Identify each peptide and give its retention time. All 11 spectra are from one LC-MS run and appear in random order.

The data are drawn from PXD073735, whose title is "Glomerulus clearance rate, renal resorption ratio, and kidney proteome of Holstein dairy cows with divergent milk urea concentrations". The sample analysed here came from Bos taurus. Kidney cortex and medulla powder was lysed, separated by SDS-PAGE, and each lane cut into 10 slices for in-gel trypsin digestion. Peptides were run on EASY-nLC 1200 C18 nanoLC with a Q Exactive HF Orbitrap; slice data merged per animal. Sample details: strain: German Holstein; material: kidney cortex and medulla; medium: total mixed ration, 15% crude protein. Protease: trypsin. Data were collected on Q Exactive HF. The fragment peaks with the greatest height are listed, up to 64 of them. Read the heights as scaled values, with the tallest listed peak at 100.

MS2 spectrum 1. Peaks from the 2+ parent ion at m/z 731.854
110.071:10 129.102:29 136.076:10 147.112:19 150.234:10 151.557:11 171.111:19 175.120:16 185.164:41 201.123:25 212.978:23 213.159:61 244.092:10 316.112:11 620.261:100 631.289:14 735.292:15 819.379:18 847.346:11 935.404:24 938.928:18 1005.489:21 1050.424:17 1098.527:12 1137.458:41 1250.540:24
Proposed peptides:
1. VLISDSLDPC[+71.0371]C[+71.0371]R, almost certain
Fragment matches:
620.261,y4+
213.159,b2+
185.164,a2+
1137.458,y9+
201.123,IS internal
935.404,y7+
1250.540,y10+
1050.424,y8+
175.120,y1+
735.292,y5+
Eluted at 53.6 min

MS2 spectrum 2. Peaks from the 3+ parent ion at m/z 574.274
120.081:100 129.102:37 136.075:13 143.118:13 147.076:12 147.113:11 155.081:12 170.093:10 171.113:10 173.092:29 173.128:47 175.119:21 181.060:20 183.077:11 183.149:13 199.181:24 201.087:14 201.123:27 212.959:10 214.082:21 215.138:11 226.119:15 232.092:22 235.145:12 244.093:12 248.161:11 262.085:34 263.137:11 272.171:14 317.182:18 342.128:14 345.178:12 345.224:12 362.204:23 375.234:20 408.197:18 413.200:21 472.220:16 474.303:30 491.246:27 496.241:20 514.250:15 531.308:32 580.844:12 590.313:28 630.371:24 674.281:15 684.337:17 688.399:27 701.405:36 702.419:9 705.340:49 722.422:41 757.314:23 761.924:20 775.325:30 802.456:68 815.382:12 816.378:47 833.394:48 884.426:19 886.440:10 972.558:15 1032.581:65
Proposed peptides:
1. NM[+15.9949]PLSDTIQDVENTK, almost certain
Fragment matches:
705.340,y6+
833.394,y7+
816.378,y7-NH3+
129.102,y1-H2O+
262.085,b2+
775.325,b7+
173.092,y3-NH3++
590.313,y5+
491.246,y4+
362.204,y3+
757.314,b7-H2O+
413.200,PLSD internal
408.197,y7-H2O++
472.220,b4+
514.250,PLSDT internal
674.281,b6+
815.382,y7-H2O+
345.178,y3-NH3+
147.113,y1+
248.161,y2+
Another precursor seems to contribute: SSGLTAVWVAR (2+), giving y1+ 175.119, b3+ 232.092, y3+ 345.224, y5+ 630.371, y6+ 701.405, y7+ 802.456, y9+ 972.558
Eluted at 52.6 min

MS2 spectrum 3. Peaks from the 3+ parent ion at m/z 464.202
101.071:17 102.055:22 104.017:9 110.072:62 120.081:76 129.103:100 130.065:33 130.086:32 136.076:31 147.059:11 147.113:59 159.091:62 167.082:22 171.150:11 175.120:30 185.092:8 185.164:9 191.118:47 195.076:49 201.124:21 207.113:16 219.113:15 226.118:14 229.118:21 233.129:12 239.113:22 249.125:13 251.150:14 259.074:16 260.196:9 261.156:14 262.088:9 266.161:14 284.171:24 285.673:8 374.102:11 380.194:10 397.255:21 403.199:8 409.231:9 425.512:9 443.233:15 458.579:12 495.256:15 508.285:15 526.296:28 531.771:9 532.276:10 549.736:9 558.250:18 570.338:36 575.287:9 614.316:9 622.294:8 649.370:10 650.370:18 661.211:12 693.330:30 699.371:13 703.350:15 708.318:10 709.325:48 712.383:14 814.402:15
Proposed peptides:
1. QM[+15.9949]DC[+71.0371]NWELHK, almost certain
Fragment matches:
129.103,y1-H2O+
110.072,Imm-H
159.091,Imm-W
147.113,y1+
130.086,y1-NH3+
526.296,y4+
284.171,y2+
102.055,Imm-E
397.255,y3+
558.250,y8++
101.071,a1+
259.074,b2-NH3+
508.285,y4-H2O+
266.161,y2-H2O+
712.383,y5+
661.211,b5-H2O+
374.102,b3-NH3+
380.194,ELH internal
549.736,y8-NH3++
Eluted at 28.2 min

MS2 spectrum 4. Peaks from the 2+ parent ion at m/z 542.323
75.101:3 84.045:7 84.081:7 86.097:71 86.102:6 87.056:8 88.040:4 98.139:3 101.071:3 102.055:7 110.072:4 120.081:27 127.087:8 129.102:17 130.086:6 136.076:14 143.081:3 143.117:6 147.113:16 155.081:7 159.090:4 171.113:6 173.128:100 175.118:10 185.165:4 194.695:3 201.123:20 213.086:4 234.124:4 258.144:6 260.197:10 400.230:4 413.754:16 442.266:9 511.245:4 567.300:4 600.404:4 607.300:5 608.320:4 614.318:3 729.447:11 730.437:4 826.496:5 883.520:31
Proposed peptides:
1. SLGPENLLLK, almost certain
Fragment matches:
173.128,a2+
86.097,Imm-L/I
883.520,y8+
201.123,b2+
129.102,y1-H2O+
413.754,y7++
147.113,y1+
729.447,y6+
260.197,y2+
442.266,y8++
87.056,Imm-N
127.087,GP-CO internal
84.081,Imm-K-NH3
102.055,Imm-E
155.081,GP internal
84.045,Imm-E-H2O
171.113,LG internal
130.086,y1-NH3+
258.144,b3+
143.117,LG-CO internal
826.496,y7+
600.404,y5+
Eluted at 59.6 min

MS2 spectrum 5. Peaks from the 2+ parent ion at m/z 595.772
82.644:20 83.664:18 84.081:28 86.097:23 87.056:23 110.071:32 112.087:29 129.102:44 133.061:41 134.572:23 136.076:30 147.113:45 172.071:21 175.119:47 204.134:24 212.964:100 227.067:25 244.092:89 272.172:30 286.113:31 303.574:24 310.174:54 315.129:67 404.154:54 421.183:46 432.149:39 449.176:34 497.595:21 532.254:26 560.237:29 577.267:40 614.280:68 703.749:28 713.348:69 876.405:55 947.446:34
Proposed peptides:
1. DQAYVC[+71.0371]HQR, almost certain
Fragment matches:
244.092,b2+
713.348,y5+
614.280,y4+
315.129,b3+
876.405,y6+
175.119,y1+
577.267,b5+
947.446,y7+
110.071,Imm-H
136.076,Imm-Y
560.237,b5-NH3+
112.087,Imm-R-NH3
227.067,b2-NH3+
Eluted at 13.4 min

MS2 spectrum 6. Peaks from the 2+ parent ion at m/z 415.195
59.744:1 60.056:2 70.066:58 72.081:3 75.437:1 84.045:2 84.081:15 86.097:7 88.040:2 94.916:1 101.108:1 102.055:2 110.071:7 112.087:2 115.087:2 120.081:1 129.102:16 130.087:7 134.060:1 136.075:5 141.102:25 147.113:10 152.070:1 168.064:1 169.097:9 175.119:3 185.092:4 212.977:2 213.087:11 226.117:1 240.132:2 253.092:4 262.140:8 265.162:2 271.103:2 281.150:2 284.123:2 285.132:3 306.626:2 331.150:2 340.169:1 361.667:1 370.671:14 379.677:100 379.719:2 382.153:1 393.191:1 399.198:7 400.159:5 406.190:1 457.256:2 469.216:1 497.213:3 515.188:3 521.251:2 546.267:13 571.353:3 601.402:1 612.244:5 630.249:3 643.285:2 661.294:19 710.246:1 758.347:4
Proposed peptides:
1. APDFHDK, almost certain
Fragment matches:
379.677,y6++
70.066,Imm-P
141.102,a2+
661.294,y5+
129.102,y1-H2O+
84.081,Imm-K-NH3
370.671,y6-H2O++
546.267,y4+
213.087,PD internal
147.113,y1+
169.097,b2+
262.140,y2+
399.198,y3+
130.087,y1-NH3+
110.071,Imm-H
400.159,DFH internal
612.244,PDFHD internal
758.347,y6+
185.092,PD-CO internal
253.092,HD internal
497.213,PDFH internal
285.132,FH internal
515.188,DFHD internal
331.150,y5++
88.040,Imm-D
643.285,y5-H2O+
284.123,b3+
101.108,Imm-K
406.190,p-H2O++
120.081,Imm-F
Eluted at 12.7 min

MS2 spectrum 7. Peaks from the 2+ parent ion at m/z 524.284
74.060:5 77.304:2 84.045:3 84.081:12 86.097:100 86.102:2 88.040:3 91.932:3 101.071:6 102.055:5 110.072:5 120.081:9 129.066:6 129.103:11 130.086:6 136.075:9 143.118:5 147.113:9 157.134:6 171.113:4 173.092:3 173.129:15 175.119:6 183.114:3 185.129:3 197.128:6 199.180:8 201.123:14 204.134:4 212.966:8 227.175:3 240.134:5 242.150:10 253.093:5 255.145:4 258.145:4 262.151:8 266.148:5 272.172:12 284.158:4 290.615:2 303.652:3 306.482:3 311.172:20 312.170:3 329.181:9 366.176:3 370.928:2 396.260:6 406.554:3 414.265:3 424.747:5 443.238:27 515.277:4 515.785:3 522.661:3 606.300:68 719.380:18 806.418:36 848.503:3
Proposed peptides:
1. AGLSIYGNPR, almost certain
Fragment matches:
86.097,Imm-L/I
606.300,y5+
806.418,y7+
443.238,y4+
311.172,b4-H2O+
719.380,y6+
173.129,LS-CO internal
201.123,LS internal
272.172,y2+
242.150,b3+
329.181,b4+
136.075,Imm-Y
175.119,y1+
101.071,a2+
129.066,b2+
143.118,GL-CO internal
240.134,GLS-H2O internal
255.145,y2-NH3+
258.145,GLS internal
171.113,GL internal
515.277,p-H2O++
183.114,LS-H2O internal
303.652,y5++
Eluted at 37.2 min

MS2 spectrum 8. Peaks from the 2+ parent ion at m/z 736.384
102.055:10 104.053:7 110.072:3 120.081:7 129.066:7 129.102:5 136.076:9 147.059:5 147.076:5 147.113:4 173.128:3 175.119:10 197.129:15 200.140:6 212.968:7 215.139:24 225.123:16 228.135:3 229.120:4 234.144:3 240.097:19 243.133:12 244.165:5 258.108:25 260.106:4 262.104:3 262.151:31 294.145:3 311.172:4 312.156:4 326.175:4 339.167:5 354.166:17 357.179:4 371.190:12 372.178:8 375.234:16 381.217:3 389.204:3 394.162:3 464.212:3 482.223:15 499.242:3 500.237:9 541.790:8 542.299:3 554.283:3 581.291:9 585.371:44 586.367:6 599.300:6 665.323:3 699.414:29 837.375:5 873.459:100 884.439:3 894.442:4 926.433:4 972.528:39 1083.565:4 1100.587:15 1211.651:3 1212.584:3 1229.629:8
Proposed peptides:
1. ELEQVC[+71.0371]NPIISR, almost certain
Fragment matches:
873.459,y7+
585.371,y5+
972.528,y8+
262.151,y2+
699.414,y6+
258.108,EQ internal
215.139,a2+
240.097,EQ-H2O internal
354.166,b3-H2O+
225.123,b2-H2O+
375.234,y3+
1100.587,y9+
482.223,b4-H2O+
243.133,b2+
371.190,LEQ internal
102.055,a1+
175.119,y1+
581.291,b5-H2O+
500.237,b4+
1229.629,y10+
541.790,y9-H2O++
372.178,b3+
200.140,QV-CO internal
599.300,b5+
339.167,EQV-H2O internal
357.179,EQV internal
1083.565,y9-NH3+
228.135,QV internal
Eluted at 50.7 min

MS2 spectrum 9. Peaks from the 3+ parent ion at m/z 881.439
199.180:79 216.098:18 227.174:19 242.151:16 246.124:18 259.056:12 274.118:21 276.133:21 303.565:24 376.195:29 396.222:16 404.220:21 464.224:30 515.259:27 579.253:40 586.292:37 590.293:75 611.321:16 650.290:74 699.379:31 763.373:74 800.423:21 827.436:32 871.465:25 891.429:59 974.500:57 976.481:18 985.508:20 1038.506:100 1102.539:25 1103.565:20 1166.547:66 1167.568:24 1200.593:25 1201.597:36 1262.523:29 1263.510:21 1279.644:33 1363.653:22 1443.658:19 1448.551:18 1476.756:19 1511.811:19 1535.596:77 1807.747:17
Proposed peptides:
1. KQFGEPLANSQYLQFQLADM[+15.9949]AAR, almost certain
Fragment matches:
1038.506,y9+
590.293,b5+
650.290,y6+
763.373,y7+
1166.547,y10+
891.429,y8+
974.500,y9-CH4SO+
579.253,y5+
586.292,y6-CH4SO+
1201.597,b11+ isotope
1279.644,y11+
827.436,y8-CH4SO+
699.379,y7-CH4SO+
464.224,y4+
515.259,y5-CH4SO+
871.465,b8+
1200.593,b11+
1363.653,b12+
800.423,b7+
276.133,QF internal
985.508,b9+
1476.756,b13+
216.098,SQ internal
242.151,LQ internal
396.222,PLAN internal
Eluted at 65.1 min

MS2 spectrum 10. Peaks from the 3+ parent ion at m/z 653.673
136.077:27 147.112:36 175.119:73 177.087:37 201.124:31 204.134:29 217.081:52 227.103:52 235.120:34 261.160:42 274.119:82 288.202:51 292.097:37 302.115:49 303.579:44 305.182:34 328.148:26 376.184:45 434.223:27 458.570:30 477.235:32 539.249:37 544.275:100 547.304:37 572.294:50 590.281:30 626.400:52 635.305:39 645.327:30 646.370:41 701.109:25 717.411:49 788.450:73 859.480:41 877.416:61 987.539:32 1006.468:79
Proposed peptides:
1. NKDSVPETTQAAAVLETGK, almost certain
Fragment matches:
544.275,b5+
788.450,y8+
717.411,y7+
859.480,y9+
646.370,y6+
547.304,y5+
147.112,y1+
305.182,y3+
987.539,y10+
204.134,y2+
434.223,y4+
328.148,PET internal
Eluted at 41.7 min

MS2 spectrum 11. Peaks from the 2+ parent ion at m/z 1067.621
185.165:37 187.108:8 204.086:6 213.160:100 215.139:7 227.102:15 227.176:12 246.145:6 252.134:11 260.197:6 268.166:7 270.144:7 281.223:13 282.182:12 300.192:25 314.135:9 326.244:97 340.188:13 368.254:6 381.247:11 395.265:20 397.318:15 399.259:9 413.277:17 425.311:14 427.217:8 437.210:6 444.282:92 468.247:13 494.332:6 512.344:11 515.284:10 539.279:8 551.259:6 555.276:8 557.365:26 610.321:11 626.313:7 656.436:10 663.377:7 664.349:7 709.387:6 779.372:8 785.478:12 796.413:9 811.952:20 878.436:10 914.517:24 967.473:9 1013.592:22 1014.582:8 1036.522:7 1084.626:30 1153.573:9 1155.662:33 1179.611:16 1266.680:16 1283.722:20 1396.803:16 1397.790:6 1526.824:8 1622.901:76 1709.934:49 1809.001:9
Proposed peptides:
1. VLLVSPELQAAVEEVLPSLK, almost certain
Fragment matches:
213.160,b2+
326.244,b3+
444.282,y4+
1622.901,y15+
1709.934,y16+
185.165,a2+
1155.662,y11+
1084.626,y10+
557.365,y5+
300.192,LVS internal
914.517,y8+
1013.592,y9+
811.952,y15++
1283.722,y12+
413.277,LLVS internal
1396.803,y13+
397.318,a4+
227.102,PE internal
425.311,b4+
340.188,PEL internal
468.247,PELQ internal
282.182,LVS-H2O internal
785.478,y7+
227.176,LL internal
610.321,PELQAA internal
512.344,b5+
656.436,y6+
1809.001,y17+
314.135,SPE internal
187.108,VS internal
539.279,PELQA internal
427.217,SPEL internal
494.332,b5-H2O+
260.197,y2+
Eluted at 84.6 min